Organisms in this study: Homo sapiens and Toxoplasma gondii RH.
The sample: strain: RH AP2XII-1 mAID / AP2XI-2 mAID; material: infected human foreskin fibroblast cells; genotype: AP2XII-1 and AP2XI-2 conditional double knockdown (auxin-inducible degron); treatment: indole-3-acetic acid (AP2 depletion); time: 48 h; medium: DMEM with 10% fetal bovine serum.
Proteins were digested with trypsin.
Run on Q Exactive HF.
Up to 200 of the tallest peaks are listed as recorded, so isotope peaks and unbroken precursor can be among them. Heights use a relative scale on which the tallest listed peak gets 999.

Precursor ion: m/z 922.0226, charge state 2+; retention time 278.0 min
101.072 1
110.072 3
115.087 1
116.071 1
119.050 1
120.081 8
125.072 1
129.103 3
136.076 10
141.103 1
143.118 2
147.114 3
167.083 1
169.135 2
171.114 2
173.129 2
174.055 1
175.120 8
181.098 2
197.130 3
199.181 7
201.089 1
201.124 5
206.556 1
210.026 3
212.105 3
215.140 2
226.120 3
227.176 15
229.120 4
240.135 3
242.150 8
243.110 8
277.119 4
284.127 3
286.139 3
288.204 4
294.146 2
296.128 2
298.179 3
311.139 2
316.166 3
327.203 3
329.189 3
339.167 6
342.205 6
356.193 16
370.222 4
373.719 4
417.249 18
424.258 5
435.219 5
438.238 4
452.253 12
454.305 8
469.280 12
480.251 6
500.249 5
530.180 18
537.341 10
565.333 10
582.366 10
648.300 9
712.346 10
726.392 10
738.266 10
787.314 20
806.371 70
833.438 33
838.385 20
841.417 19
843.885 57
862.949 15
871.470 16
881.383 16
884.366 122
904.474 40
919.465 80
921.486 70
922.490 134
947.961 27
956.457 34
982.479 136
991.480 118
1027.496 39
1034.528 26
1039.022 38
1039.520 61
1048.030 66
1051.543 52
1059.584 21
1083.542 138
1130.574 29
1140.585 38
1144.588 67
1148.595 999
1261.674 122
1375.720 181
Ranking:
#1 LLIQNLPFATTVDELR (0.99)
Modified residues: none
Formula: C84H139N21O25
Precursor error: +3.0 ppm
Matched intensity: 50%
From protein: RNA recognition motif-containing protein (BN1205_010075, V4Z6W5)
Location: 478-493
Order taken from the database: I3-Q4, T10-D13
What each peak is: 175.12 is y1 +R, 288.20 is y2 +L, 417.25 is y3 +E, 833.44 is y7, 904.47 is y8 +A, 1051.54 is y9 +F, 1148.60 is y10 +P, 1261.67 is y11 +L, 1375.72 is y12 +N, 227.18 is b2 +LL, 582.37 is b5 +IQN, 1034.53 is y9-NH3, 1130.57 is y10-H2O, 565.33 is b5-NH3, 199.18 is a2, 173.13 is int. TV-CO, 201.12 is int. TV, 242.15 is int. IQ, 243.11 is int. QN, 316.17 is int. PFA, 356.19 is int. IQN, 469.28 is int. LIQN, 101.07 is immonium Q, 120.08 is immonium F